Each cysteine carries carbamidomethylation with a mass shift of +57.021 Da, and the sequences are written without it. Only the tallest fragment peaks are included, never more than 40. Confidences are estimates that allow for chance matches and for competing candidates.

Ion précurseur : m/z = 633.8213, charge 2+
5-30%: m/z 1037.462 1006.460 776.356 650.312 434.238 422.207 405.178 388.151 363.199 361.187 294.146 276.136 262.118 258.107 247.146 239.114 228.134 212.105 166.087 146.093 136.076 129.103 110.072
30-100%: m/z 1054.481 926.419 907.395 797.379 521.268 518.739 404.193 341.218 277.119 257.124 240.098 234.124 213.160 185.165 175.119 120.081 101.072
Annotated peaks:
- 175.119: y1 +R
- 363.199: y3 +ST
- 434.238: y4 +A
- 521.268: y5 +S
- 650.312: y6 +E
- 797.379: y7 +F
- 926.419: y8 +Q(deam)
- 1054.481: y9 +Q
- 213.160: b2 +LV
- 341.218: b3 +Q
- 1037.462: y9-NH3
- 518.739: y9-H2O++
- 185.165: a2
- 228.134: internal VQ
- 258.107: internal QQ(deam)
- 277.119: internal Q(deam)F
- 405.178: internal QQ(deam)F
- 101.072: Q immonium
- 120.081: F immonium
ID: LVQQ(deam)FESASTR (0.99)
Monoisotopic mass: 1265.6252 Da | Error: +2.3 ppm | Cleavages seen: 8 of 10 | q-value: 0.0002 | Residues the ladder does not order: L1-V2, S9-T10

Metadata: Digested with trypsin. Fragmented using HCD.